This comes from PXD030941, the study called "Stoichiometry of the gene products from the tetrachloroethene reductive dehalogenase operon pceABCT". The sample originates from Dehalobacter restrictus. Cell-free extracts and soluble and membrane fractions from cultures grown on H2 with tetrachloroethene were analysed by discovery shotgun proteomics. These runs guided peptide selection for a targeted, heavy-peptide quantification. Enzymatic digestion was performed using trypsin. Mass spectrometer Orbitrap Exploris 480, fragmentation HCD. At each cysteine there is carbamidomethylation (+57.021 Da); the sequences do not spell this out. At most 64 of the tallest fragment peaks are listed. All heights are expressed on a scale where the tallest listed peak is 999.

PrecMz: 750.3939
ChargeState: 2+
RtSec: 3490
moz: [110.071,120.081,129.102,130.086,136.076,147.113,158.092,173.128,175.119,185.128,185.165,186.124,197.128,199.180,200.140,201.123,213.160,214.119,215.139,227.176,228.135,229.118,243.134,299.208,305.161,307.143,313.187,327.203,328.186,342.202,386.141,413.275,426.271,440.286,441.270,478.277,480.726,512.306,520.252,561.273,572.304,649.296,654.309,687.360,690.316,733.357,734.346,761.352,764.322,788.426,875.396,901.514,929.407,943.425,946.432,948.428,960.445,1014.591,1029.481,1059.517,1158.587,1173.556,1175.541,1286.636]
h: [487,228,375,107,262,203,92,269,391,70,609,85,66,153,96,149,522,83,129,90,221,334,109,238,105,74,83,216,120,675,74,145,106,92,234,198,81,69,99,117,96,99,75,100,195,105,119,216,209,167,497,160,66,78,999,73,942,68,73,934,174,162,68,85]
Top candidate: LDLVIANAENASGGR
P(correct): 99%
Runners-up: none in contention
Modifications: none
Chemical formula: C62H106N20O23
Monoisotopic mass: 1498.7740 Da
Precursor mass error: -0.5 ppm
Intensity explained: 39%
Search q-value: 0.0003
Protein match: TIGR00282 family metallophosphoesterase (GQ588_06310, A0A857DIV5)
Protein positions: 31-45
Species: Dehalobacter restrictus
Measured neutral mass: 1498.773 Da
Peak annotations: 946.432 y10, 1059.517 y11, 342.202 b3, 875.396 y9, 175.119 y1, 229.118 b2, 441.270 b4, 761.352 y8, 690.316 y7, 1158.587 y12, 201.123 a2, 413.275 a4, 328.186 int. DLV, 561.273 y6, 158.092 y1-NH3, 929.407 y10-NH3